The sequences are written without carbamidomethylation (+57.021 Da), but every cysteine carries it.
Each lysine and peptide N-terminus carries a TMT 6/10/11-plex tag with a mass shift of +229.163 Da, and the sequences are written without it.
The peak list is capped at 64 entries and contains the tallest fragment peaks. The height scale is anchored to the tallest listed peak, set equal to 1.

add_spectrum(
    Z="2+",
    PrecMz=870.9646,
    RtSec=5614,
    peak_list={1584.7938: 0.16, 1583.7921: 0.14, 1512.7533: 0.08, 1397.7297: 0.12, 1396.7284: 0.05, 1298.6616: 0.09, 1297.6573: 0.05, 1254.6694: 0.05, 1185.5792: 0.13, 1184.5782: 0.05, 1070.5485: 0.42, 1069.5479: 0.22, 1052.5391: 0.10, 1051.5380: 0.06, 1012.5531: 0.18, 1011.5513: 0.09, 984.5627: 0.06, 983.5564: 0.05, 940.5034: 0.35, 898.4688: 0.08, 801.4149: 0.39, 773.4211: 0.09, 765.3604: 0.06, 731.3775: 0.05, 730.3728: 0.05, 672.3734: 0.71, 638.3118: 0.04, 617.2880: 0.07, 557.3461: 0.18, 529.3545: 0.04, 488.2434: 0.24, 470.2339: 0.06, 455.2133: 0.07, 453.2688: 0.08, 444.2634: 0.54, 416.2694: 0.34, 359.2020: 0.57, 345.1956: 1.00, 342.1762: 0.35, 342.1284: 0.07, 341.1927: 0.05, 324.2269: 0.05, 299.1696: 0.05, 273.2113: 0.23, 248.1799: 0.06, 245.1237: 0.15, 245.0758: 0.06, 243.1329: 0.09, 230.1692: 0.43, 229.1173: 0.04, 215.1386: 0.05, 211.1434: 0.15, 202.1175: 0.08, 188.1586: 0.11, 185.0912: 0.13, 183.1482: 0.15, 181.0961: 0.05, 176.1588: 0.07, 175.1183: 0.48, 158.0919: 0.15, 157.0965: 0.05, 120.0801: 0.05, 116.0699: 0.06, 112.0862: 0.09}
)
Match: DVIDEPIIEEPSR (99%)
Mods: only the fixed ones
Precursor mass error: +0.1 ppm
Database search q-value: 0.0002
Protein match: Double-strand-break repair protein rad21 homolog (RAD21, O60216)
Species: Homo sapiens
Observed mass: 1739.915 Da
Stretches of unproven order: P11-S12
Ion assignments: [(175.1183, "y1"), (359.2020, "y3"), (488.2434, "y4"), (617.2880, "y5"), (730.3728, "y6"), (940.5034, "y8"), (1069.5479, "y9"), (1184.5782, "y10"), (1297.6573, "y11"), (1396.7284, "y12"), (345.1956, "b1"), (444.2634, "b2"), (557.3461, "b3"), (672.3734, "b4"), (801.4149, "b5"), (898.4688, "b6"), (1011.5513, "b7"), (158.0919, "y1-NH3"), (245.1237, "y2-NH3"), (341.1927, "y3-H2O"), (342.1762, "y3-NH3"), (470.2339, "y4-H2O"), (1051.5380, "y9-H2O"), (416.2694, "a2"), (529.3545, "a3"), (773.4211, "a5"), (983.5564, "a7"), (157.0965, "int(PS-CO)"), (183.1482, "int(PI-CO)"), (185.0912, "int(PS)"), (211.1434, "int(PI)"), (215.1386, "int(IE-CO)"), (229.1173, "int(ID)"), (243.1329, "int(IE)"), (245.0758, "int(DE)"), (324.2269, "int(PII)"), (342.1284, "int(DEP)"), (453.2688, "int(EPII)"), (455.2133, "int(IDEP)"), (112.0862, "imm(R-NH3)"), (230.1692, "tag ion"), (984.5627, "a7 iso1")]

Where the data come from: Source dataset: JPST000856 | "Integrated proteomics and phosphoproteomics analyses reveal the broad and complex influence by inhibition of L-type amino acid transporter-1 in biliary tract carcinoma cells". The sample comes from Homo sapiens. Experimental condition: strain: KKU-213; material: biliary tract cancer cells; extract: whole proteome. The enzyme used for digestion was trypsin. These spectra were measured on Q Exactive.